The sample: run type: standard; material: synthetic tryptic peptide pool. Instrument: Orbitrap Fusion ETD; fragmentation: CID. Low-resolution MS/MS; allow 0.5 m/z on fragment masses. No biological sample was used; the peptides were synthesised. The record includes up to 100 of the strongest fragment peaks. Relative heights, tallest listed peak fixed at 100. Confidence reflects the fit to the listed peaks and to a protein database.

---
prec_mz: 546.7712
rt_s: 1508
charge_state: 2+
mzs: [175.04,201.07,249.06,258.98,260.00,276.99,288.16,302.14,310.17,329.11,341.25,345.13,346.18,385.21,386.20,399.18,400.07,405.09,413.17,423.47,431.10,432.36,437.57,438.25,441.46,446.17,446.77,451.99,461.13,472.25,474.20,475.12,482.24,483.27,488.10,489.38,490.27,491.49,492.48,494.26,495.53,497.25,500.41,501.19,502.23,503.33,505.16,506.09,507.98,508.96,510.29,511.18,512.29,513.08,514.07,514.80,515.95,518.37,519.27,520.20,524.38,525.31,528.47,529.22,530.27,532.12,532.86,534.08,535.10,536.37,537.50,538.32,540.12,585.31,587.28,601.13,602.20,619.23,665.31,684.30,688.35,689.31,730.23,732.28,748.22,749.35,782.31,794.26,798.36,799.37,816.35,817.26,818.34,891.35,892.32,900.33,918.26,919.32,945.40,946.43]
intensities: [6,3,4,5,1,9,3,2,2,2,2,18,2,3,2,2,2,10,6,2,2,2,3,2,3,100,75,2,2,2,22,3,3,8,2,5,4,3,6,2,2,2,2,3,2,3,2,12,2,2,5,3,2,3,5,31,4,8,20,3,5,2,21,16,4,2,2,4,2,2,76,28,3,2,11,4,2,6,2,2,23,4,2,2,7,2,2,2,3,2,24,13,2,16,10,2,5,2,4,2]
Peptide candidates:
1. M(ox)EQTLEGLR (confident)
Mods: oxidation on M1
Chemical formula: C44H77N13O17S
Theoretical neutral mass: 1091.5281 Da
Matched intensity: 36%
Backbone bonds with an ion: 8 of 8
Residues the ladder does not order: none
Marked peaks:
175.04,y1
249.06,a2
258.98,b2-H2O
276.99,b2
288.16,y2
345.13,y3
405.09,b3
474.20,y4
475.12,y4 isotope
506.09,b4
537.50,p-H2O 2+
587.28,y5
601.13,b5-H2O
619.23,b5
688.35,y6
689.31,y6 isotope
730.23,b6-H2O
748.22,b6
749.35,b6 isotope
798.36,y7-H2O
816.35,y7
817.26,y7 isotope
900.33,b8-H2O
918.26,b8
919.32,b8 isotope
945.40,y8
946.43,y8 isotope